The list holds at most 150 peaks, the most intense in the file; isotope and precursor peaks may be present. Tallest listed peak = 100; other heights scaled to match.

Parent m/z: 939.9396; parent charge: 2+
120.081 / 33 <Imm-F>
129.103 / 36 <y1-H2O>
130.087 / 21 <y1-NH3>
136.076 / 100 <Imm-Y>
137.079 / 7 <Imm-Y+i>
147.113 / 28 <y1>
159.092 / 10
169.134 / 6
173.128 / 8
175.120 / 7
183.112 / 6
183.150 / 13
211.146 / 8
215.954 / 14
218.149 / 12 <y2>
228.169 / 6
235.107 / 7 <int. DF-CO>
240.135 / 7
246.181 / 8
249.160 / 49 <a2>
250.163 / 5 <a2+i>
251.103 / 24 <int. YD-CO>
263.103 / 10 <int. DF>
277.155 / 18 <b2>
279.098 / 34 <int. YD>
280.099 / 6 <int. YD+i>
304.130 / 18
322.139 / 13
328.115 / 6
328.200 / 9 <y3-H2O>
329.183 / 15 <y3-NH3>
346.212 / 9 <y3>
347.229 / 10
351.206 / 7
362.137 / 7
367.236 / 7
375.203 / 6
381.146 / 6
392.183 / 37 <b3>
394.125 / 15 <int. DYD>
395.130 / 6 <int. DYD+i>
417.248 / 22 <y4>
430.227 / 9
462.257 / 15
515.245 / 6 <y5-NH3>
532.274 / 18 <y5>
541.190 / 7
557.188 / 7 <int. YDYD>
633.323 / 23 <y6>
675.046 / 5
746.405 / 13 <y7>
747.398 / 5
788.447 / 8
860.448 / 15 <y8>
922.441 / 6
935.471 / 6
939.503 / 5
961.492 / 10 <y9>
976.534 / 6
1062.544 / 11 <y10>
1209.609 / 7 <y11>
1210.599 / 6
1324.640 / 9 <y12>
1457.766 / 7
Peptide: IYDYDFTTNLTDAQAK (prob. 99%)
Formula: C84H123N19O30; Error: -2.0 ppm; Matched intensity: 71%; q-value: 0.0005; Observed mass: 1877.865 Da; Order not fixed by the main ion series: I1-Y2

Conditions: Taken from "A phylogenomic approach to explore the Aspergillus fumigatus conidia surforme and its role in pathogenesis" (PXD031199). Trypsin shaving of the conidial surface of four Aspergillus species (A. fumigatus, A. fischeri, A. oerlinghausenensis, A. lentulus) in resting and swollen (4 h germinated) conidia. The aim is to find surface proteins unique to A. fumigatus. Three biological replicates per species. Proteolysis was carried out with trypsin. Run on Q Exactive HF.